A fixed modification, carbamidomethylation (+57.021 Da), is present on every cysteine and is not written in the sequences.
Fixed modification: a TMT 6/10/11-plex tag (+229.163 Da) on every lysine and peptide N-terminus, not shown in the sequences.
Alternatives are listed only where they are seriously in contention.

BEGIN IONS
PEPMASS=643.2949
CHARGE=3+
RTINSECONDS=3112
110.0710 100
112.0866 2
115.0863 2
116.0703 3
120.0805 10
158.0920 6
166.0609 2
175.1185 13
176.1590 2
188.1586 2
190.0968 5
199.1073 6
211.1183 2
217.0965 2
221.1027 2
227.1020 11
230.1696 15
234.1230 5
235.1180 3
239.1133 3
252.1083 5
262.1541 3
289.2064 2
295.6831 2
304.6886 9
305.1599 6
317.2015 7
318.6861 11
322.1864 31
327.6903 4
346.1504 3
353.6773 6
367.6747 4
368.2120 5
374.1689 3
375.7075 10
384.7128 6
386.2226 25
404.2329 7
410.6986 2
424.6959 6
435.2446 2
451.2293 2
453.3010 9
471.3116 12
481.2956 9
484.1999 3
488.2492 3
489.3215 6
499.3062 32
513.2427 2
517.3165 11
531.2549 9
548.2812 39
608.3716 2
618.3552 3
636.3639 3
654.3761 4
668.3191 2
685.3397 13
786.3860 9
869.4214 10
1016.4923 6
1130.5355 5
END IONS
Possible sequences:
* SS[Phospho]IHNFM[Oxidation]THPEFR (prob. 0.95)
Modifications: phosphorylation on S2 and oxidation on M7; Chemical formula: C79[13C]4H124N22[15N]O26PS; Theoretical neutral mass: 1926.8651 Da; Precursor error: -1.1 ppm; Backbone bonds with an ion: 10 of 12; Species: Homo sapiens; Precursor neutral mass: 1926.863 Da; Stretches of unproven order: I3-H4, F6-M7
Peak assignments:
- 110.0710: imm. H
- 112.0866: imm. R-NH3
- 120.0805: imm. F
- 158.0920: y1-NH3+
- 175.1185: y1+
- 199.1073: int PE-CO
- 211.1183: int TH-CO
- 221.1027: int TH-H2O
- 227.1020: int PE
- 230.1696: intact tag
- 235.1180: int HP
- 239.1133: int TH
- 252.1083: int HN
- 289.2064: a1+
- 305.1599: y2-NH3+
- 317.2015: b1+
- 318.6861: b4-H3PO4++
- 322.1864: y2+
- 367.6747: b4++
- 374.1689: int PEF
- 375.7075: b5-H3PO4++
- 386.2226: b2-H3PO4+
- 424.6959: b5++
- 451.2293: y3+
- 484.1999: b2+
- 499.3062: b3-H3PO4+
- 531.2549: y4-NH3+
- 548.2812: y4+
- 636.3639: b4-H3PO4+
- 668.3191: y5-NH3+
- 685.3397: y5+
- 786.3860: y6+
- 869.4214: y7-CH4SO+
- 1016.4923: y8-CH4SO+
- 1130.5355: y9-CH4SO+

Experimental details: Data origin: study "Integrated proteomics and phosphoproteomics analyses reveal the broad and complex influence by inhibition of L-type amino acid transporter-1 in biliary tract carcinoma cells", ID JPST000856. organism=Homo sapiens. Recorded for this sample: strain: KKU-100; material: biliary tract cancer cells; extract: IMAC phosphopeptide enrichment. Proteins were subjected to digestion with trypsin. The mass spectrometer was Q Exactive.